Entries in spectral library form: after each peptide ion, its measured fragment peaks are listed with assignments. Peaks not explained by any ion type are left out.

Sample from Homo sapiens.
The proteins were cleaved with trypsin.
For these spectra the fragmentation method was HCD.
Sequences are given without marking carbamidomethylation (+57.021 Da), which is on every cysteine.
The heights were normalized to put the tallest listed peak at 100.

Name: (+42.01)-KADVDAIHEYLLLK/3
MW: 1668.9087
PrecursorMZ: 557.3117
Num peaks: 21
110.072 20 imm. H
129.103 100 y1-H2O
130.087 15 y1-NH3
136.076 34 imm. Y
147.113 28 y1
171.113 24 b1
242.150 14 b2
260.198 17 y2
286.140 4 b5²⁺
401.168 9 internal ADVD
458.269 19 y7²⁺
511.251 5 b9²⁺
592.782 9 b10²⁺
649.325 8 b11²⁺
649.426 7 y5
657.372 10 y11²⁺
657.875 10 y11²⁺ iso1
714.893 9 y12²⁺
750.411 43 y13²⁺
778.471 11 y6
915.531 24 y7
ID confidence: 99%